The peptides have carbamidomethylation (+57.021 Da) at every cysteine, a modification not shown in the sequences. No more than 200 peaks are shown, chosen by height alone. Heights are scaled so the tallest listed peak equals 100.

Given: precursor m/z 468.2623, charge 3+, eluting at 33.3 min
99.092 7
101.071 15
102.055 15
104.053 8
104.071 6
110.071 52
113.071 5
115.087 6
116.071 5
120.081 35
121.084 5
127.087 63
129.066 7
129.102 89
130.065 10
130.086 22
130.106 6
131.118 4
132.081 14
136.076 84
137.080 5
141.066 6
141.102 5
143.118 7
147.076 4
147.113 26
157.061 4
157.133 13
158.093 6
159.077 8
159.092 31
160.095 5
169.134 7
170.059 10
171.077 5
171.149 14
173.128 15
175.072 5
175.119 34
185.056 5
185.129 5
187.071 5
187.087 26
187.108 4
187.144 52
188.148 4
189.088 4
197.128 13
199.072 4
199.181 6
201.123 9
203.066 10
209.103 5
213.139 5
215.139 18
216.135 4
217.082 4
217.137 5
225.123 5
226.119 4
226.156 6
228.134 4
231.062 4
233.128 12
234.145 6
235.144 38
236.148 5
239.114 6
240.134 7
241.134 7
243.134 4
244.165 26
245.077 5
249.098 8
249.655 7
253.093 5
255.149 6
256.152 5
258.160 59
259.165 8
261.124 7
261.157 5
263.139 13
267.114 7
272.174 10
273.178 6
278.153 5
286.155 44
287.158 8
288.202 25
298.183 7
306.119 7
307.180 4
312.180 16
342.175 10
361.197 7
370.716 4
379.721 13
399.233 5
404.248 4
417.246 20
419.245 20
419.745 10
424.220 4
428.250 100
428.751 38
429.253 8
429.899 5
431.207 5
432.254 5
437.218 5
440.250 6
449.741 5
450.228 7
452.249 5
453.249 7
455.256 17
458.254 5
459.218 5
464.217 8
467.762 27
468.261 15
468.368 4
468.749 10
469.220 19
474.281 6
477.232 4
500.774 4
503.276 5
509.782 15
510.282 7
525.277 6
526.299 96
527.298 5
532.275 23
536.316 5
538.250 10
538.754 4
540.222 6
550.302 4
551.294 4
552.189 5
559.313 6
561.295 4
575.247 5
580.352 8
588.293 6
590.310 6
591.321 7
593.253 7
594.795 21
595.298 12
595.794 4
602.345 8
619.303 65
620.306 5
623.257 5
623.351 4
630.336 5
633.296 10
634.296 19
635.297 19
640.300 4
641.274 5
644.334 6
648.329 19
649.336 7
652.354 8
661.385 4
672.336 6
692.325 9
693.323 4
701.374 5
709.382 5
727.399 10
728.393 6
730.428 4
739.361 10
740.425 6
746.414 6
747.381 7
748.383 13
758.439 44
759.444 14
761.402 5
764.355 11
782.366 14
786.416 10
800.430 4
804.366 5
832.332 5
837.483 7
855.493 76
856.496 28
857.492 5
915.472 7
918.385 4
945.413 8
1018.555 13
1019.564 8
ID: VWVYPPEKKEK (prob. 99%)
Mods: none
Precursor mass error: -0.4 ppm
Explained intensity: 35%
Bond coverage: 8 of 10
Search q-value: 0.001
From protein: Hemopexin (HPX, P02790)
Residues: 116-126
Residues whose order the peaks leave open: E7-K8, K9-E10
Fragment assignments: 102.055 is Imm-E, 129.102 is y1-18, 130.086 is y1-17, 130.106 is y1-18+i, 136.076 is Imm-Y, 137.080 is Imm-Y+i, 147.113 is y1, 159.092 is Imm-W, 160.095 is Imm-W+i, 258.160 is a2, 259.165 is a2+i, 286.155 is b2, 287.158 is b2+i, 370.716 is y6-18^2, 379.721 is y6^2, 404.248 is y3, 419.245 is y7-18^2, 419.745 is y7-18^2+i, 428.250 is y7^2, 428.751 is y7^2+i, 429.253 is y7^2+2i, 452.249 is int PPEK, 468.261 is parent^3, 500.774 is y8-18^2, 509.782 is y8^2, 510.282 is y8^2+i, 559.313 is y9^2, 652.354 is y10^2, 661.385 is y5, 709.382 is int PPEKKE, 740.425 is y6-18, 758.439 is y6, 759.444 is y6+i, 837.483 is y7-18, 855.493 is y7, 856.496 is y7+i, 857.492 is y7+2i, 1018.555 is y8, 1019.564 is y8+i

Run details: Biological source: Homo sapiens. Recorded for this sample: material: healthy skin; clinical group: healthy volunteer. Cleavage enzyme: trypsin. For these measurements the instrument was Q Exactive and fragmentation was done by HCD.